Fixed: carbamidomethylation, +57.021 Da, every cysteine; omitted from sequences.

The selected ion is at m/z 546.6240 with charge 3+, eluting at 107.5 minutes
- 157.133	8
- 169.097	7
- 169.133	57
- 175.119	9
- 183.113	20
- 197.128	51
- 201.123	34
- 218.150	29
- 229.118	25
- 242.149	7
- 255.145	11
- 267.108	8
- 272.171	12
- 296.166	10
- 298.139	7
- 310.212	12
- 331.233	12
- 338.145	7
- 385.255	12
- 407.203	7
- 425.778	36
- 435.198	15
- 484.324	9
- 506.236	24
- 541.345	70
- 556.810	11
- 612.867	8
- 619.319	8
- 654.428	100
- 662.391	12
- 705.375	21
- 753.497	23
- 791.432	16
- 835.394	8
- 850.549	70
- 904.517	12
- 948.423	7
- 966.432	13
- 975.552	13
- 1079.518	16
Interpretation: IDPAEHAIESMLIAK 0.99
Intensity explained: 29%
Cleavages seen: 8 of 14
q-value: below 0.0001
From protein: Glutathione S-transferase family protein (SPO2059, Q5LRR6)
Order taken from the database: I1-D2, P3-E5, S10-L12, A14-K15
Ion assignments:
| m/z | ion |
|---|---|
| 218.15 | y2+ |
| 331.23 | y3+ |
| 662.39 | y6+ |
| 791.43 | y7+ |
| 904.52 | y8+ |
| 975.55 | y9+ |
| 556.81 | y10++ |
| 705.38 | y13++ |
| 229.12 | b2+ |
| 201.12 | a2+ |
| 298.14 | internal-PAE |
| 338.15 | internal-AEH |
| 435.20 | internal-PAEH |
| 506.24 | internal-PAEHA |
| 619.32 | internal-PAEHAI |
Probably co-isolated: AGLPVLGVLPR (2+), giving y1+ 175.12, b3+ 242.15, y2+ 272.17, y3+ 385.26, y4+ 484.32, y5+ 541.35, y6+ 654.43, y7+ 753.50, y8+ 850.55

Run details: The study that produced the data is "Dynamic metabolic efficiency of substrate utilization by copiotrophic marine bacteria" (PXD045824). The study's record names Alteromonas macleodii and Ruegeria pomeroyi DSS-3. Conditions of this sample: strain: DSS-3; material: cells; medium: glucose + acetate. The protease here was trypsin. Acquired on Orbitrap Fusion.